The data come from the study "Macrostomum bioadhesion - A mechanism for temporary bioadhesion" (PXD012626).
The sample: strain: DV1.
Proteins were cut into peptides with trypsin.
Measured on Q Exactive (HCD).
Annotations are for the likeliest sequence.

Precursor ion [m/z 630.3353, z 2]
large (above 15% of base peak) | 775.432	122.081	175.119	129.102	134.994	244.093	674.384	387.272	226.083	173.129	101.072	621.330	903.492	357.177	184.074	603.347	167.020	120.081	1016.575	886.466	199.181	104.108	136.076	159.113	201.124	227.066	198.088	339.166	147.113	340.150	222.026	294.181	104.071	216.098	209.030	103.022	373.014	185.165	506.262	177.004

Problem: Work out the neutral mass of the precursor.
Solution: 1258.656 Da. Working: subtract the proton mass 1.00728 from the m/z, then multiply by 2.

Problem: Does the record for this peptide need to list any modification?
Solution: Negative.

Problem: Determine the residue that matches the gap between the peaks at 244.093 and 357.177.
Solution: The gap comes to 113.084. The residue that fits is leucine or isoleucine (L/I), residue mass 113.084.

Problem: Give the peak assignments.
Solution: 175.119 y1; 387.272 y3; 603.347 y5; 674.384 y6; 775.432 y7; 903.492 y8; 1016.575 y9; 244.093 b2; 357.177 b3; 886.466 y8-NH3; 226.083 b2-H2O; 227.066 b2-NH3; 339.166 b3-H2O; 340.150 b3-NH3; 101.072 a1; 216.098 a2; 621.330 parent-H2O(2+)

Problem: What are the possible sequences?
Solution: QDLQTATDVLR
Chance of being right: 0.99

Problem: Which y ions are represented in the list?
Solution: y1, y3, y5, y6, y7, y8 and y9.

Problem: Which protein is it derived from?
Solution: alkaline phosphatase (A0A1I8I3W5), residues 46 to 56; it is shared, with other genes numbering 4.

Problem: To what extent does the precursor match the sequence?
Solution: Compared with the calculated m/z (630.3331), the error amounts to +3.4 ppm.

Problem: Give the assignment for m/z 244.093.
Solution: m/z 244.093 is b2: the first 2 residues (QD), charge 1+.